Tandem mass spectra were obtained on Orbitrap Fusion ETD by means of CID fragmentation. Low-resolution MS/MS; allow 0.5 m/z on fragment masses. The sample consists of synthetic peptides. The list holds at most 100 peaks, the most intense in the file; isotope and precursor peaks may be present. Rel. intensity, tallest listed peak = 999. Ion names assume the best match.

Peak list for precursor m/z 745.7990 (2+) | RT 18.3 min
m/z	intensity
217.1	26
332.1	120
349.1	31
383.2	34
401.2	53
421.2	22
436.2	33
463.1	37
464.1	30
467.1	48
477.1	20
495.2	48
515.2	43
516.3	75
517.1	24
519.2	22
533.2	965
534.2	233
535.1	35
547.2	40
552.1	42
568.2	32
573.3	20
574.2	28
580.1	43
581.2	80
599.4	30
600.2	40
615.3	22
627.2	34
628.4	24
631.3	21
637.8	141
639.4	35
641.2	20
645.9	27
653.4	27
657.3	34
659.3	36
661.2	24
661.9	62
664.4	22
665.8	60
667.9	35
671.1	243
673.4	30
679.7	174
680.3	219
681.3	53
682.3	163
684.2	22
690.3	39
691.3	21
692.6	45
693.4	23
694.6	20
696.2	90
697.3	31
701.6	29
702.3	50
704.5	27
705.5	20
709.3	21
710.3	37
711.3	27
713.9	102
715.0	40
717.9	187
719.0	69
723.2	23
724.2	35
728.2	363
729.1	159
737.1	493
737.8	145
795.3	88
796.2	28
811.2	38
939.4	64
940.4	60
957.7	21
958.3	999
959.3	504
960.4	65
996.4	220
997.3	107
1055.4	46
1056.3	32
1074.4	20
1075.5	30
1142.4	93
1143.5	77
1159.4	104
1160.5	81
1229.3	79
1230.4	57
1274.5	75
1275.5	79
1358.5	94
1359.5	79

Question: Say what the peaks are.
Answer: y3 +SEN = 349.1, y4 +S = 436.2, y5 +P = 533.2, y6 +Y = 696.2, y7 +D = 811.2, y8 +K = 939.4, y9 +G = 996.4, y10 +Y = 1159.4, y11 +D = 1274.5, y11(2+) = 637.8, b2 +SE = 217.1, b3 +D = 332.1, b4 +Y = 495.2, b5 +G = 552.1, b6 +K = 680.3, b7 +D = 795.3, b8 +Y = 958.3, b9 +P = 1055.4, b10 +S = 1142.4, b12 +SE = 1358.5, b12(2+) = 679.7, y5-H2O = 515.2, b4-H2O = 477.1, a4 = 467.1, p-H2O(2+) = 737.1, b6 isotope = 681.3, y6 isotope = 697.3, b7 isotope = 796.2, b8 isotope = 959.3, y9 isotope = 997.3, b9 isotope = 1056.3, b10 isotope = 1143.5, y10 isotope = 1160.5, b12 isotope = 1359.5

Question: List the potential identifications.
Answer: SEDYGKDYPSSEN
Confidence in the match: firm
Other contenders: nothing close

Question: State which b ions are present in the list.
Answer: b2, b3, b4, b5, b6, b7, b8, b9, b10 and b12.

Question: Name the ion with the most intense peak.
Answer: The signal at m/z 958.3 is annotated b8: the first 8 residues (SEDYGKDY), charge 1+.

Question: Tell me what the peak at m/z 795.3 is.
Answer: m/z 795.3 is due to b7, that is, the first 7 residues (SEDYGKD), charge 1+.

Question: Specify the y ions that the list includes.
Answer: y3, y4, y5, y6, y7, y8, y9, y10 and y11.